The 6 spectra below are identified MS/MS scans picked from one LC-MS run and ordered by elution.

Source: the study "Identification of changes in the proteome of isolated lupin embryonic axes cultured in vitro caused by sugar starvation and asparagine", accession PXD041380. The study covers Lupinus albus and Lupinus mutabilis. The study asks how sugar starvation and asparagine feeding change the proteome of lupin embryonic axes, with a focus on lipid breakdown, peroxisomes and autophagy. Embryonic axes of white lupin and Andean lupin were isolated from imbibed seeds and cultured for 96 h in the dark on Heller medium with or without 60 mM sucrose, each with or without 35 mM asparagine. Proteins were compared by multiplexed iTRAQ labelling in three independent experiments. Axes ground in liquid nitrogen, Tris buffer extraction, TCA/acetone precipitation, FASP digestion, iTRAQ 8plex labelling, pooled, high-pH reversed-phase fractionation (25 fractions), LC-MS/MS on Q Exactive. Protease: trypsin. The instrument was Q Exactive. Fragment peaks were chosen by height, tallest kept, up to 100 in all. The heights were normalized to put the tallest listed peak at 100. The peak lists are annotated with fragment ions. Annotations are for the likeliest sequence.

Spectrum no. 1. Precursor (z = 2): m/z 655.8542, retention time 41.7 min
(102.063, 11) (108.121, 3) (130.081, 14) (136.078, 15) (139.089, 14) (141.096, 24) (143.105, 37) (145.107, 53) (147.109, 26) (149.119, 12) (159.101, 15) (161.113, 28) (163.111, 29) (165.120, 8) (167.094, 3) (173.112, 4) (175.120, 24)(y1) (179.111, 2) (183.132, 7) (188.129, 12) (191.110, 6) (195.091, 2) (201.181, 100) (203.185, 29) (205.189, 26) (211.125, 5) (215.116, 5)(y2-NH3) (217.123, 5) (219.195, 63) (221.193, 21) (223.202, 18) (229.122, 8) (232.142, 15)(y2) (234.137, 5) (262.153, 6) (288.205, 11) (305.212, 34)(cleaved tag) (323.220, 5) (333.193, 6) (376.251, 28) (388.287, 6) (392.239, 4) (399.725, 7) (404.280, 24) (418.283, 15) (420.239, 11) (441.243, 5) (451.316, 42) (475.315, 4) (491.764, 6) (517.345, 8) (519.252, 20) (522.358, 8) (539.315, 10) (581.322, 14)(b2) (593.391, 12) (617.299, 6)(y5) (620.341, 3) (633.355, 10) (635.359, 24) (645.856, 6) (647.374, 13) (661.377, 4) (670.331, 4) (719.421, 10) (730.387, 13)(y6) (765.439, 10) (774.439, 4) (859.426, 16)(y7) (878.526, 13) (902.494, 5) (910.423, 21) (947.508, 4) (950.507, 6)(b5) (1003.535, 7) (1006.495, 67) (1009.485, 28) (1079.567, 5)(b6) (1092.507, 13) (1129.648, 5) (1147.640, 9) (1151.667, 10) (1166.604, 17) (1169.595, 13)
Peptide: [iTRAQ8plex]-FEIQQEGR
Assignment confidence: 90%
Precursor error: +0.4 ppm; Intensity explained: 11%; Backbone bonds with an ion: 6 of 7

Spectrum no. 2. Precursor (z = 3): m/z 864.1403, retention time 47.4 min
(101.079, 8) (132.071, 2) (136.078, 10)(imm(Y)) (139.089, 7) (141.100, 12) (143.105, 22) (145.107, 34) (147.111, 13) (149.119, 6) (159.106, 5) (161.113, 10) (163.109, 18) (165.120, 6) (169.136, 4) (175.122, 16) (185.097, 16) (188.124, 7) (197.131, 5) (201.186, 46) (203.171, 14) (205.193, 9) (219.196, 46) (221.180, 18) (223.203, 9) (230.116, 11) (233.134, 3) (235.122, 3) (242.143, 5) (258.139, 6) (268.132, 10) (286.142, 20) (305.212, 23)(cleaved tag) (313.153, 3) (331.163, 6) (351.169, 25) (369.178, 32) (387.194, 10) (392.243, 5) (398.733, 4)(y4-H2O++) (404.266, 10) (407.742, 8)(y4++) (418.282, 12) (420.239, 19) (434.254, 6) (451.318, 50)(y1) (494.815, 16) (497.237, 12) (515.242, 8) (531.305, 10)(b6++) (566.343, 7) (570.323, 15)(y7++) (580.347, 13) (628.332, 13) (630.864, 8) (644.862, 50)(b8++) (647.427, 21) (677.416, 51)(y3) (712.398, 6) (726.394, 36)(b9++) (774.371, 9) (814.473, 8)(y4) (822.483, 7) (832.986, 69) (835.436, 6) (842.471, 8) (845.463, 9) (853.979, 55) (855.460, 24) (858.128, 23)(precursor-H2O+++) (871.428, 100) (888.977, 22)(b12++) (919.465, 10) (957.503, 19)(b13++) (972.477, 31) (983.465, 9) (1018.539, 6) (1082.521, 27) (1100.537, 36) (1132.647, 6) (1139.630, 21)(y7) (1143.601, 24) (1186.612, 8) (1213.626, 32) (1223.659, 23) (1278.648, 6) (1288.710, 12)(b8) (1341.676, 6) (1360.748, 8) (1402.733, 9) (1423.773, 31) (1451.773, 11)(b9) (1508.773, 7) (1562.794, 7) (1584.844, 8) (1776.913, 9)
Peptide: [iTRAQ8plex]-RELQETVQYPVEHPEK[iTRAQ8plex]
Assignment confidence: 90%
Precursor error: -0.8 ppm; Intensity explained: 23%; Backbone bonds with an ion: 6 of 15

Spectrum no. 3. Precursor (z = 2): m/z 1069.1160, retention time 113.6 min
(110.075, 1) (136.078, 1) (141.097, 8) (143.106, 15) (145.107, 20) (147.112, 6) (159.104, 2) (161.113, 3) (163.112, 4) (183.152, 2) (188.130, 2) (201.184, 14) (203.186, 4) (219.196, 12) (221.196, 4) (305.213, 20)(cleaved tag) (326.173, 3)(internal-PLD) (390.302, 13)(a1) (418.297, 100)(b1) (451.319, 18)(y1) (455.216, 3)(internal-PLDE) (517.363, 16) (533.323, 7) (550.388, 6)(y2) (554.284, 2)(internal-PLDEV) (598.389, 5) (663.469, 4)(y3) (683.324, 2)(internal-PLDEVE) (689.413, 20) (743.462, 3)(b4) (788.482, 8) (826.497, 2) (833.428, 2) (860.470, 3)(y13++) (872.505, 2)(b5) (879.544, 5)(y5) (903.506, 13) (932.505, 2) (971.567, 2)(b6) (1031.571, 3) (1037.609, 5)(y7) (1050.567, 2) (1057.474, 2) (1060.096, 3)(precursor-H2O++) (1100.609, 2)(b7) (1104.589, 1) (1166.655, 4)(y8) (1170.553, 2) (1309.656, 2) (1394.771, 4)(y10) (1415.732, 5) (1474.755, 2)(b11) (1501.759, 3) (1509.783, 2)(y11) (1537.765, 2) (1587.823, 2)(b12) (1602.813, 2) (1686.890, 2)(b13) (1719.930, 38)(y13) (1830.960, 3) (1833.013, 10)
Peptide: [iTRAQ8plex]-IPLDEVESASEIVK[iTRAQ8plex]
Assignment confidence: 99%
Precursor error: +1.6 ppm; Intensity explained: 54%; Backbone bonds with an ion: 10 of 13

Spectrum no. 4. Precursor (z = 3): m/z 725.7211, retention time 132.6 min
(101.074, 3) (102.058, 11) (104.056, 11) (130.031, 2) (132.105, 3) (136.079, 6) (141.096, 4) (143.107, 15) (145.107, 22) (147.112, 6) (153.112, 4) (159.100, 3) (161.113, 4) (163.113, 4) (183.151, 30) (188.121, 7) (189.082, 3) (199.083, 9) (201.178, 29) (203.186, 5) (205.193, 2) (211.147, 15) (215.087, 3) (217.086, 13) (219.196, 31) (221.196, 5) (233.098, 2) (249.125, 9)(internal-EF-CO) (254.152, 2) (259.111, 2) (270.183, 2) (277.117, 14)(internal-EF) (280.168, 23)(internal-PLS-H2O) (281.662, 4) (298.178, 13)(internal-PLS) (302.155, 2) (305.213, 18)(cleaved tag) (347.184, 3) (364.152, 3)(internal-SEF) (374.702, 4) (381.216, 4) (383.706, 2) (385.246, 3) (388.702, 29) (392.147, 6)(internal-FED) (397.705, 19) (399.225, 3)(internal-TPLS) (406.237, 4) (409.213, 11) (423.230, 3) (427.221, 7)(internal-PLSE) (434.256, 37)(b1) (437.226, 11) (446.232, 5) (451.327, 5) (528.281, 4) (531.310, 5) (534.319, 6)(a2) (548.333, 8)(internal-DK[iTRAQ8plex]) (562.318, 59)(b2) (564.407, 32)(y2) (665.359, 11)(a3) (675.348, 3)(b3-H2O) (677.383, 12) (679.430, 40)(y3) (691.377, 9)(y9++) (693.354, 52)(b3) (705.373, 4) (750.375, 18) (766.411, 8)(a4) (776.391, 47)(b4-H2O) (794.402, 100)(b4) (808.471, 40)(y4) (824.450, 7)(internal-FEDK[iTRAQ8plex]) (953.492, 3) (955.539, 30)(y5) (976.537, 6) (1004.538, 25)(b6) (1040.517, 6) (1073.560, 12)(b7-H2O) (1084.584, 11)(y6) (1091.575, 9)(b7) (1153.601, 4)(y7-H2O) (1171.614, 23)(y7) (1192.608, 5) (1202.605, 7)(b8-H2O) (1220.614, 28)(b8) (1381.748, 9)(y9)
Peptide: [iTRAQ8plex]-EQMTPLSEFEDK[iTRAQ8plex]L
Assignment confidence: 99%
Precursor error: +1.1 ppm; Intensity explained: 63%; Backbone bonds with an ion: 10 of 12

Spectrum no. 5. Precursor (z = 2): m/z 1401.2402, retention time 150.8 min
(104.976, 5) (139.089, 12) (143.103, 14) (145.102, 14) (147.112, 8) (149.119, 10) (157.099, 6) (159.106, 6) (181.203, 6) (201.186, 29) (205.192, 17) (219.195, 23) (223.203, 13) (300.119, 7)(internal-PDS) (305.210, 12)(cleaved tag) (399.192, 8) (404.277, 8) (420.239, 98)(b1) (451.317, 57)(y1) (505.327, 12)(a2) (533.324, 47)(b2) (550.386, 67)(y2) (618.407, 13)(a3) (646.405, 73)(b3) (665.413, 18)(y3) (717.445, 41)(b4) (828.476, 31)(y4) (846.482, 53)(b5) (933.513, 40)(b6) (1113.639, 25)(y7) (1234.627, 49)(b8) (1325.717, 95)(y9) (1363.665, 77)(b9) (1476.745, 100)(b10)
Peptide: [iTRAQ8plex]-DLIAESWDEIPDSVVYDVK[iTRAQ8plex]
Assignment confidence: 99%
Precursor error: +0.9 ppm; Intensity explained: 84%; Backbone bonds with an ion: 14 of 18

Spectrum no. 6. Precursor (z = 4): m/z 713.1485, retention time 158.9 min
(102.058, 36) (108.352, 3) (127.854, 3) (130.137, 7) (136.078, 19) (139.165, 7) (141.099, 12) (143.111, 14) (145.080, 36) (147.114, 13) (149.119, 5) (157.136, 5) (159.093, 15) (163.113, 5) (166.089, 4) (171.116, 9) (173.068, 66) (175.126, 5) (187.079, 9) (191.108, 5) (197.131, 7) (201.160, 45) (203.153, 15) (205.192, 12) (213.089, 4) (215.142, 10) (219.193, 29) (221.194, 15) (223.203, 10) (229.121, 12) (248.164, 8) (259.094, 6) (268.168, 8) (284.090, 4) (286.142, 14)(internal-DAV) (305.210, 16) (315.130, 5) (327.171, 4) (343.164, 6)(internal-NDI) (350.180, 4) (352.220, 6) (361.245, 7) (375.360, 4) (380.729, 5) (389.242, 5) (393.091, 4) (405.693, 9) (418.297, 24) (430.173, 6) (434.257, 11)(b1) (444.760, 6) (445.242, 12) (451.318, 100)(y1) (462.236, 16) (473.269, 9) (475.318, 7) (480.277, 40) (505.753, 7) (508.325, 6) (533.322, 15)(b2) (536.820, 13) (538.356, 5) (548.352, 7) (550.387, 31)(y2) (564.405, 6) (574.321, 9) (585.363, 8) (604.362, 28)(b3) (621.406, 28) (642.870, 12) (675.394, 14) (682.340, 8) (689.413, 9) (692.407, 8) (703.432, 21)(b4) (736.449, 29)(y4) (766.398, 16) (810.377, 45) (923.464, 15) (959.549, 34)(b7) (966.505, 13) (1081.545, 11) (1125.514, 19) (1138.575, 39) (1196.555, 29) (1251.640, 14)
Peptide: [iTRAQ8plex]-EVAVGQAIAITVEDANDIDAVK[iTRAQ8plex]
Assignment confidence: 90%
Precursor error: +0.2 ppm; Intensity explained: 23%; Backbone bonds with an ion: 8 of 21